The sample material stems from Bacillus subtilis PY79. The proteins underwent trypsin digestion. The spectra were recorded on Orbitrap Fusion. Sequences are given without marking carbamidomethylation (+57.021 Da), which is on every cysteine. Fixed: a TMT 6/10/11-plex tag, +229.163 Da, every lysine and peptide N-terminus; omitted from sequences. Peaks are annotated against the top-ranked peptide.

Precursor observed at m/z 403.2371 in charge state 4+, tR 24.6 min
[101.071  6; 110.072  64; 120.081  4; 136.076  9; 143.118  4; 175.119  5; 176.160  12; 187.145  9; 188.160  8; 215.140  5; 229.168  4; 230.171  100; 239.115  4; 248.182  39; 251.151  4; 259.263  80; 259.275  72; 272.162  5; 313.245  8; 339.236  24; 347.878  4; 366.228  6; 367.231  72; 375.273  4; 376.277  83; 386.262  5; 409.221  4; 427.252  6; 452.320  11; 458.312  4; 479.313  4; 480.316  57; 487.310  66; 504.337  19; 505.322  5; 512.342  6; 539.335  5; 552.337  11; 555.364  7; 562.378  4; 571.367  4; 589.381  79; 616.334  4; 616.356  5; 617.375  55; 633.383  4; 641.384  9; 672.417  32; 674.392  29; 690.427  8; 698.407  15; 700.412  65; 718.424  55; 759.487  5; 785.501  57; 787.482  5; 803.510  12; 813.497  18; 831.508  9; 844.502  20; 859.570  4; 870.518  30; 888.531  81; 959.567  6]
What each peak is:
mz,ion
376.277,y1
504.337,y2
367.231,b1
480.316,b2
617.375,b3
718.424,b4
831.508,b5
888.531,b6
959.567,b7
487.310,y2-NH3
700.412,b4-H2O
813.497,b5-H2O
870.518,b6-H2O
339.236,a1
452.320,a2
589.381,a3
690.427,a4
803.510,a5
187.145,int(TL-CO)
215.140,int(TL)
239.115,int(HT)
251.151,int(LH)
272.162,int(TLG)
409.221,int(HTLG)
101.071,imm(Q)
110.072,imm(H)
230.171,tag ion
Matches:
- HLHTLGAM[Oxidation]QK | secure, 99%
Theoretical neutral mass: 1608.9176 Da; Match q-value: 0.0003; Source protein: Spore coat protein SA (cotSA, P46915); Position in protein: 244-253; Residues whose order the peaks leave open: none